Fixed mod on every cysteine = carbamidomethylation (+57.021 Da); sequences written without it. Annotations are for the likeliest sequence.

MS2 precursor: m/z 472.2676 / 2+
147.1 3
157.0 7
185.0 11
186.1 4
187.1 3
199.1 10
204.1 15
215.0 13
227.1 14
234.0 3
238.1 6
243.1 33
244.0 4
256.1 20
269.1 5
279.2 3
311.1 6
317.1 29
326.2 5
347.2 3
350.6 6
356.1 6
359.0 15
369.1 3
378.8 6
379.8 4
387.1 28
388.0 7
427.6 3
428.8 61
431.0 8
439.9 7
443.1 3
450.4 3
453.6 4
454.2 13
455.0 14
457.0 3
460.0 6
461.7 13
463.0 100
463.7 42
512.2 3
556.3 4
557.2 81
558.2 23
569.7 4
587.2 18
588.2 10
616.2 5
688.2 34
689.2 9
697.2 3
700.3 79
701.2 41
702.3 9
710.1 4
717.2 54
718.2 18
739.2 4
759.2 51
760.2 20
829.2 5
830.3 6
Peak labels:
precursor-H2O²⁺	463.0
y5	557.2
y8²⁺	428.8
y7	759.2
y6	688.2
b4	387.1
y5 M+1	558.2
y7 M+1	760.2
b3	256.1
a4	359.0
b2	185.0
y6 M+1	689.2
b4 M+1	388.0
a2	157.0
b3-H2O	238.1
y1	147.1
y5²⁺	279.2
y3	347.2
y4-NH3	443.1
y2	234.0
b4-H2O	369.1
Candidate: SPAMPILSK
Reliability: 0.99
Elemental formula: C42H74N10O12S
Monoisotopic mass: 942.5208 Da
Share of listed intensity explained: 47%
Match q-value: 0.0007
From protein: alanine--glyoxylate transaminase (KP509_12G065300, A0A8T2TPJ6)
Position in protein: 37-45
Measured neutral mass: 942.521 Da
Residues whose order the peaks leave open: P5-I6

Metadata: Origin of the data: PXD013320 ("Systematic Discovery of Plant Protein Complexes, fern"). Sample source (organism): Ceratopteris richardii. Conditions of this sample: run type: fraction series; material: frond extract; extract: native extract, size exclusion chromatography. Digested with trypsin. The mass spectrometer was Orbitrap Fusion. Fragment masses are of low resolution, good to about 0.5 m/z.